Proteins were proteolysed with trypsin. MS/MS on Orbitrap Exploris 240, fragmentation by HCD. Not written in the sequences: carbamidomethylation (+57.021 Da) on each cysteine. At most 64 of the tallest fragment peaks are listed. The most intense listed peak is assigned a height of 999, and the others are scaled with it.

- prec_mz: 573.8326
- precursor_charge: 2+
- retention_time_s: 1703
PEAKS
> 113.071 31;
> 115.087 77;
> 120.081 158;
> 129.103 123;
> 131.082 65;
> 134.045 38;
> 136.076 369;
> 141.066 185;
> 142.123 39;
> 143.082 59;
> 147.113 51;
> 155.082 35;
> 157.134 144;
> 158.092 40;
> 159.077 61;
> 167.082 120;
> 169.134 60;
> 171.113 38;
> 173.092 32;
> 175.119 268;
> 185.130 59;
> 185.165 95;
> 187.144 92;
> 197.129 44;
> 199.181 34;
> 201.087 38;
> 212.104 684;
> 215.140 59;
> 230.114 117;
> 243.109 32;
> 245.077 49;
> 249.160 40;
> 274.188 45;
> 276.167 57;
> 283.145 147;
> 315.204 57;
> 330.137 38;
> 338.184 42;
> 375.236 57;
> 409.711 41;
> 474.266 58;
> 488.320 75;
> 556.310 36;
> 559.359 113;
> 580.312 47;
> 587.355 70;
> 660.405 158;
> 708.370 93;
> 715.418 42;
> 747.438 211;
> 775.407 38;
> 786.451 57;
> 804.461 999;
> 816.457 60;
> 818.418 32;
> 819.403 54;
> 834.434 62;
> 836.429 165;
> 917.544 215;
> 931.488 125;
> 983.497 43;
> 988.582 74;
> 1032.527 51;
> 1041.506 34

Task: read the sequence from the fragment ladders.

The precursor, m/z 573.8326 with charge state 2+, has neutral mass 1145.651 Da.

The y-ion series, read from the C-terminus, with a start of 19.018 (water plus a proton):
y1 175.119: +156.101 = R
y2 276.167: +101.048 = T
y3 375.236: +99.069 = V
y4 488.320: +113.084 = L/I
y5 559.359: +71.039 = A
y6 660.405: +101.046 = T
y7 747.438: +87.033 = S
y8 804.461: +57.023 = G
y9 917.544: +113.083 = L/I
y10 988.582: +71.038 = A
From the final y ion to the full peptide (MH+): 158.08 = perhaps A + S, or G + T (order unknown)

Reading the b ions from the N-terminus, with a proton (1.007) as the start:
b2 159.077: +158.070 = perhaps A + S, or G + T (order unknown)
b3 230.114: +71.037 = A

Putting the steps together: [158.070 Da]ALGSTALVTR. This is not a full sequence. Mass does not tell L from I, so L stands for either.

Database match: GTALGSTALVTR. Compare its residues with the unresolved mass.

Gap 158.070 -> GT (158.069)
The peptide's calculated mass is 1145.640 Da.

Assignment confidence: 99%
Assignments:
m/z 131.082: a2
m/z 141.066: b2-H2O
m/z 155.082: internal TA-H2O
m/z 157.134: internal AL-CO
m/z 158.092: y1-NH3
m/z 159.077: b2
m/z 171.113: internal LG
m/z 173.092: internal TA
m/z 175.119: y1
m/z 185.130: internal AL
m/z 212.104: b3-H2O
m/z 230.114: b3
m/z 276.167: y2
m/z 375.236: y3
m/z 488.320: y4
m/z 559.359: y5
m/z 660.405: y6
m/z 747.438: y7
m/z 786.451: y8-H2O
m/z 804.461: y8
m/z 917.544: y9
m/z 988.582: y10
Further peaks fit a co-eluting peptide: LTDTQLAEVR (2+, m/z 573.31): b2 215.140, y2 274.188, y4 474.266, y5 587.355, y7 816.457, y8 931.488